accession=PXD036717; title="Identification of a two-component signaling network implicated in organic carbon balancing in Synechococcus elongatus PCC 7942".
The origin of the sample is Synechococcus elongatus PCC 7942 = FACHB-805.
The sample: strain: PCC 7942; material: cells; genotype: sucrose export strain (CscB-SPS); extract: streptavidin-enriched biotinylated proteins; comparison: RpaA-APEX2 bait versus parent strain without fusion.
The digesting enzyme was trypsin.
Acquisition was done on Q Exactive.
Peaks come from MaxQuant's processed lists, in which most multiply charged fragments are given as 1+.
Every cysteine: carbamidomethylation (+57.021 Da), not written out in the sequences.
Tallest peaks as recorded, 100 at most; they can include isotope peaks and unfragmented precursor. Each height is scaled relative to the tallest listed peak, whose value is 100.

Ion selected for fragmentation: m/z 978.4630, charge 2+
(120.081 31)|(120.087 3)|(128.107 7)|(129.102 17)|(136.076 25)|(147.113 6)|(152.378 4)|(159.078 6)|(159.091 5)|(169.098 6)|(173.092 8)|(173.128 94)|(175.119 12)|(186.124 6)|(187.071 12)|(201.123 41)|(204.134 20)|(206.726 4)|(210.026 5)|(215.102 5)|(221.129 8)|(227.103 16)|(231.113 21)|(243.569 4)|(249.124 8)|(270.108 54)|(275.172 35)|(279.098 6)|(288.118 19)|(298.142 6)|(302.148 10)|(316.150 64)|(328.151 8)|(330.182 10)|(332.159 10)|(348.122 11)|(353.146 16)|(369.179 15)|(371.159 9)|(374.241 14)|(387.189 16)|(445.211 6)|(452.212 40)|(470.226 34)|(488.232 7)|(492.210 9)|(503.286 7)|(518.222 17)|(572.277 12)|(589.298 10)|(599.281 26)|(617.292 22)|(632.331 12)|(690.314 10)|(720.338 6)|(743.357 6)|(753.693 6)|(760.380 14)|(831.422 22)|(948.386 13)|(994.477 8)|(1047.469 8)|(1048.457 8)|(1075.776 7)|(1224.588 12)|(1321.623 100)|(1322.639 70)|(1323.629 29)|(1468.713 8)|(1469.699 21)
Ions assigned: 147.113 = y1 +K, 204.134 = y2 +G, 275.172 = y3 +A, 374.241 = y4 +V, 503.286 = y5 +E, 632.331 = y6 +E, 760.380 = y7 +Q, 831.422 = y8 +A, 994.477 = y9 +Y, 1224.588 = y11 +ET, 1321.623 = y12 +P, 1468.713 = y13 +F, 201.123 = b2 +TV, 316.150 = b3 +D, 387.189 = b4 +A, 488.232 = b5 +T, 129.102 = y1-18, 186.124 = y2-18, 743.357 = y7-17, 298.142 = b3-18, 369.179 = b4-18, 470.226 = b5-18, 617.292 = b6-18, 173.128 = a2, 159.078 = int. DA-28, 173.092 = int. AT, 187.071 = int. DA, 215.102 = int. VD, 221.129 = int. TF-28, 227.103 = int. PE, 231.113 = int. TF-18, 249.124 = int. TF, 270.108 = int. DAT-18, 288.118 = int. DAT, 328.151 = int. PET, 492.210 = int. YAQE, 690.314 = int. PETYAQ, 120.081 = Imm-F, 136.076 = Imm-Y
Candidates, best first: {"TVDATFPETYAQEEVAGK": "high, 99%"}
Modifications: none
Molecular formula: C86H130N20O32
Calculated monoisotopic mass: 1954.9160 Da
Precursor mass error: -2.3 ppm
Bond coverage: 15 of 17
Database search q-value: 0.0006
Precursor neutral mass: 1954.911 Da